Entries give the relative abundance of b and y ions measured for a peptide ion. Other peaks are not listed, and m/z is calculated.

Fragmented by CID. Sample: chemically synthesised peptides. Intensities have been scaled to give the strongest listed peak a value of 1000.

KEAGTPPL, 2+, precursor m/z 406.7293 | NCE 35
BEGIN PEAKS
229.155: 130 <y2>,
292.656: 50 <b6²⁺>,
326.207: 1000 <y3>,
329.182: 30 <b3>,
341.182: 140 <b7²⁺>,
386.203: 30 <b4>,
427.255: 20 <y4>,
484.277: 10 <y5>,
487.251: 930 <b5>,
555.314: 20 <y6>,
584.304: 130 <b6>
END PEAKS

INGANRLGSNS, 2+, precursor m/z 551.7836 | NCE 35
BEGIN PEAKS
220.093: 77 <y2>,
228.134: 231 <b2>,
285.156: 96 <b3>,
307.125: 77 <y3>,
356.193: 58 <b4>,
364.146: 154 <y4>,
438.220: 115 <y9²⁺>,
442.241: 77 <b9²⁺>,
470.236: 38 <b5>,
477.230: 385 <y5>,
495.242: 269 <y10²⁺>,
499.262: 961 <b10²⁺>,
626.337: 289 <b6>,
633.331: 154 <y6>,
739.421: 519 <b7>,
747.374: 481 <y7>,
796.442: 231 <b8>,
818.411: 115 <y8>,
875.433: 1000 <y9>,
883.474: 192 <b9>,
989.476: 115 <y10>
END PEAKS

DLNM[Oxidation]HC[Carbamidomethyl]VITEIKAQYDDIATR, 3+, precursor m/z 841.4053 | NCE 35
BEGIN PEAKS
276.167: 20 <y2>,
288.161: 10 <y5²⁺>,
343.161: 30 <b3>,
347.204: 40 <y3>,
427.206: 20 <y7²⁺>,
443.681: 30 <b7²⁺>,
460.288: 290 <y4>,
490.197: 50 <b4>,
491.235: 40 <y8²⁺>,
500.223: 40 <b8²⁺>,
526.754: 30 <y9²⁺>,
550.747: 40 <b9²⁺>,
575.315: 210 <y5>,
590.801: 190 <y10²⁺>,
615.268: 100 <b10²⁺>,
627.255: 60 <b5>,
647.344: 320 <y11²⁺>,
671.810: 70 <b11²⁺>,
690.342: 180 <y6>,
711.865: 70 <y12²⁺>,
735.858: 50 <b12²⁺>,
762.389: 400 <y13²⁺>,
771.376: 220 <b13²⁺>,
787.286: 330 <b6>,
818.931: 140 <y14²⁺>,
853.405: 390 <y7>,
868.465: 70 <y15²⁺>,
886.355: 110 <b7>,
916.937: 40 <b15²⁺>,
948.480: 330 <y16²⁺>,
974.451: 250 <b16²⁺>,
981.464: 440 <y8>,
999.439: 350 <b8>,
1017.010: 230 <y17²⁺>,
1031.964: 320 <b17²⁺>,
1052.501: 1000 <y9>,
1088.506: 40 <b18²⁺>,
1090.527: 60 <y18²⁺>,
1100.486: 50 <b9>,
1124.025: 70 <b19²⁺>,
1147.549: 90 <y19²⁺>,
1174.548: 30 <b20²⁺>,
1180.596: 220 <y10>,
1204.091: 20 <y20²⁺>,
1229.529: 290 <b10>,
1293.680: 40 <y11>,
1342.613: 340 <b11>,
1422.722: 30 <y12>,
1470.708: 30 <b12>,
1523.770: 20 <y13>
END PEAKS

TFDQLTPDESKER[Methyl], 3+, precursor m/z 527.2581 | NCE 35
BEGIN PEAKS
249.123: 90 <b2>,
364.150: 40 <b3>,
437.717: 70 <y7²⁺>,
488.241: 200 <y8²⁺>,
492.209: 20 <b4>,
544.783: 100 <y9²⁺>,
605.293: 30 <b5>,
608.812: 100 <y10²⁺>,
666.326: 1000 <y11²⁺>,
706.341: 10 <b6>,
739.860: 30 <y12²⁺>,
874.427: 20 <y7>
END PEAKS

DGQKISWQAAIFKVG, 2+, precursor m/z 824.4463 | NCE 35
BEGIN PEAKS
303.203: 91 <y3>,
429.209: 45 <b4>,
450.271: 136 <y4>,
542.293: 182 <b5>,
543.272: 91 <b10²⁺>,
553.803: 136 <y10²⁺>,
563.355: 91 <y5>,
599.814: 45 <b11²⁺>,
629.325: 45 <b6>,
634.392: 45 <y6>,
674.393: 136 <y12²⁺>,
705.429: 91 <y7>,
738.422: 45 <y13²⁺>,
766.933: 1000 <y14²⁺>,
786.930: 591 <b14²⁺>,
815.405: 227 <b7>,
943.463: 91 <b8>,
1014.500: 91 <b9>,
1019.567: 91 <y9>,
1085.537: 182 <b10>,
1106.599: 364 <y10>,
1198.621: 409 <b11>,
1219.683: 182 <y11>,
1345.690: 273 <b12>
END PEAKS

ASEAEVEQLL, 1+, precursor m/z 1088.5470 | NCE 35
BEGIN PEAKS
488.199: 10 <b5>,
502.287: 10 <y4>,
587.267: 50 <b6>,
601.356: 20 <y5>,
716.310: 80 <b7>,
844.368: 180 <b8>,
957.452: 1000 <b9>
END PEAKS

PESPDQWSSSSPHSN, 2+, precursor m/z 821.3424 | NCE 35
BEGIN PEAKS
314.135: 400 <b3>,
357.152: 190 <y3>,
358.154: 30 <y7²⁺>,
411.187: 40 <b4>,
454.204: 460 <y4>,
526.214: 480 <b5>,
541.237: 290 <y5>,
558.739: 50 <y10²⁺>,
616.252: 10 <y11²⁺>,
628.269: 320 <y6>,
654.273: 310 <b6>,
664.779: 300 <y12²⁺>,
708.295: 890 <y13²⁺>,
711.800: 850 <b13²⁺>,
715.301: 580 <y7>,
755.316: 1000 <b14²⁺>,
772.816: 70 <y14²⁺>,
802.333: 870 <y8>,
840.352: 390 <b7>,
927.384: 240 <b8>,
988.412: 750 <y9>,
1014.416: 130 <b9>,
1101.448: 210 <b10>,
1116.470: 390 <y10>,
1188.480: 420 <b11>,
1231.497: 90 <y11>,
1285.533: 60 <b12>,
1328.550: 920 <y12>,
1415.582: 400 <y13>,
1422.592: 40 <b13>,
1544.625: 10 <y14>
END PEAKS

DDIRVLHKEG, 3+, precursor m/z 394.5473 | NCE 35
BEGIN PEAKS
167.092: 20 <y3²⁺>,
231.061: 120 <b2>,
235.622: 80 <y4²⁺>,
250.627: 20 <b4²⁺>,
292.164: 30 <y5²⁺>,
300.161: 20 <b5²⁺>,
333.177: 100 <y3>,
341.698: 20 <y6²⁺>,
344.145: 10 <b3>,
356.703: 400 <b6²⁺>,
419.748: 120 <y7²⁺>,
425.233: 40 <b7²⁺>,
470.236: 290 <y4>,
476.290: 1000 <y8²⁺>,
489.280: 40 <b8²⁺>,
500.246: 80 <b4>,
533.804: 90 <y9²⁺>,
553.801: 30 <b9²⁺>,
583.320: 30 <y5>,
599.315: 150 <b5>,
712.399: 30 <b6>
END PEAKS

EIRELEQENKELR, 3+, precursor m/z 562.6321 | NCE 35
BEGIN PEAKS
175.119: 73 <y1>,
243.134: 18 <b2>,
264.642: 18 <b4²⁺>,
273.174: 18 <y4²⁺>,
288.203: 946 <y2>,
330.195: 273 <y5²⁺>,
385.706: 109 <b6²⁺>,
394.717: 36 <y6²⁺>,
399.235: 91 <b3>,
417.246: 309 <y3>,
449.735: 619 <b7²⁺>,
458.746: 364 <y7²⁺>,
514.256: 200 <b8²⁺>,
523.267: 55 <y8²⁺>,
528.278: 109 <b4>,
545.341: 309 <y4>,
571.278: 18 <b9²⁺>,
579.809: 127 <y9²⁺>,
635.325: 182 <b10²⁺>,
641.362: 146 <b5>,
644.331: 55 <y10²⁺>,
659.383: 309 <y5>,
699.847: 1000 <b11²⁺>,
722.381: 55 <y11²⁺>,
756.389: 55 <b12²⁺>,
770.404: 528 <b6>,
788.426: 182 <y6>,
898.463: 146 <b7>,
916.485: 55 <y7>,
1027.505: 164 <b8>,
1141.548: 73 <b9>
END PEAKS

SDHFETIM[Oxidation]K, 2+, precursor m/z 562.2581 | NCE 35
BEGIN PEAKS
294.148: 93 <y2>,
340.125: 163 <b3>,
407.232: 47 <y3>,
461.229: 1000 <y7²⁺>,
487.194: 116 <b4>,
508.280: 209 <y4>,
518.742: 47 <y8²⁺>,
616.236: 116 <b5>,
637.323: 209 <y5>,
717.284: 47 <b6>,
784.391: 395 <y6>,
830.368: 70 <b7>,
921.450: 23 <y7>,
977.403: 116 <b8>
END PEAKS

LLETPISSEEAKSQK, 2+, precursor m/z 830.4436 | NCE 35
BEGIN PEAKS
356.218: 30 <b3>,
362.203: 100 <y3>,
457.266: 90 <b4>,
490.298: 40 <y4>,
497.246: 10 <y9²⁺>,
554.318: 30 <b5>,
561.336: 80 <y5>,
602.314: 360 <y11²⁺>,
649.846: 40 <b12²⁺>,
652.838: 480 <y12²⁺>,
667.403: 40 <b6>,
690.378: 70 <y6>,
717.360: 280 <y13²⁺>,
754.435: 20 <b7>,
773.902: 130 <y14²⁺>,
819.421: 40 <y7>,
906.453: 160 <y8>,
970.509: 20 <b9>,
993.485: 320 <y9>,
1099.552: 30 <b10>,
1106.569: 70 <y10>,
1170.589: 40 <b11>,
1203.622: 1000 <y11>,
1298.684: 50 <b12>,
1304.669: 120 <y12>,
1385.716: 20 <b13>,
1433.712: 80 <y13>,
1513.774: 30 <b14>
END PEAKS

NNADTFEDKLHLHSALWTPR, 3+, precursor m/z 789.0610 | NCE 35
BEGIN PEAKS
229.093: 40 <b2>,
272.172: 50 <y2>,
300.130: 110 <b3>,
372.214: 20 <y6²⁺>,
373.219: 80 <y3>,
415.157: 80 <b4>,
415.730: 20 <y7²⁺>,
484.259: 160 <y8²⁺>,
516.205: 50 <b5>,
518.223: 20 <b9²⁺>,
540.801: 130 <y9²⁺>,
559.299: 150 <y4>,
574.765: 30 <b10²⁺>,
609.331: 150 <y10²⁺>,
643.294: 140 <b11²⁺>,
663.273: 40 <b6>,
665.873: 150 <y11²⁺>,
672.383: 140 <y5>,
699.836: 170 <b12²⁺>,
729.920: 500 <y12²⁺>,
743.420: 260 <y6>,
768.365: 140 <b13²⁺>,
811.882: 120 <b14²⁺>,
830.452: 450 <y7>,
847.400: 60 <b15²⁺>,
851.955: 240 <y14²⁺>,
903.942: 80 <b16²⁺>,
907.343: 70 <b8>,
925.489: 360 <y15²⁺>,
967.511: 370 <y8>,
976.013: 720 <y16²⁺>,
996.982: 40 <b17²⁺>,
1033.526: 1000 <y17²⁺>,
1035.438: 20 <b9>,
1047.506: 70 <b18²⁺>,
1069.045: 770 <y18²⁺>,
1080.595: 100 <y9>,
1096.032: 40 <b19²⁺>,
1126.066: 30 <y19²⁺>,
1148.522: 70 <b10>,
1217.654: 40 <y10>,
1285.581: 40 <b11>,
1330.738: 20 <y11>,
1398.665: 50 <b12>
END PEAKS

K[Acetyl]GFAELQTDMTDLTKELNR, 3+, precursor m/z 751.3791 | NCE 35
BEGIN PEAKS
228.134: 50 <b2>,
375.203: 330 <b3>,
402.246: 30 <y3>,
437.261: 40 <y7²⁺>,
446.240: 60 <b4>,
459.240: 10 <b8²⁺>,
494.775: 20 <y8²⁺>,
531.289: 70 <y4>,
545.299: 20 <y9²⁺>,
575.282: 80 <b5>,
582.274: 10 <b10²⁺>,
610.819: 100 <y10²⁺>,
632.798: 20 <b11²⁺>,
659.383: 80 <y5>,
668.332: 70 <y11²⁺>,
688.366: 60 <b6>,
690.311: 10 <b12²⁺>,
718.856: 210 <y12²⁺>,
760.431: 60 <y6>,
782.885: 230 <y13²⁺>,
797.377: 20 <b14²⁺>,
816.425: 40 <b7>,
839.427: 640 <y14²⁺>,
873.515: 70 <y7>,
903.949: 770 <y15²⁺>,
917.473: 20 <b8>,
925.946: 30 <b16²⁺>,
939.467: 1000 <y16²⁺>,
988.542: 30 <y8>,
1013.002: 760 <y17²⁺>,
1032.500: 80 <b9>,
1039.509: 10 <b18²⁺>,
1041.512: 370 <y18²⁺>,
1089.590: 20 <y9>,
1220.630: 30 <y10>,
1379.615: 10 <b12>,
1436.705: 30 <y12>
END PEAKS

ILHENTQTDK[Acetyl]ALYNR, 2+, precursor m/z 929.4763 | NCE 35
BEGIN PEAKS
289.162: 30 <y2>,
364.234: 90 <b3>,
452.225: 140 <y3>,
493.277: 60 <b4>,
565.309: 120 <y4>,
607.320: 50 <b5>,
636.346: 130 <y5>,
708.367: 50 <b6>,
806.452: 230 <y6>,
816.392: 1000 <y13²⁺>,
836.426: 70 <b7>,
872.934: 80 <y14²⁺>,
921.479: 250 <y7>,
937.474: 10 <b8>,
1022.527: 160 <y8>,
1052.501: 140 <b9>,
1150.585: 90 <y9>,
1222.606: 80 <b10>,
1251.633: 110 <y10>,
1293.643: 110 <b11>,
1365.676: 200 <y11>,
1406.727: 130 <b12>,
1494.718: 130 <y12>,
1569.791: 50 <b13>,
1631.777: 10 <y13>,
1683.834: 20 <b14>
END PEAKS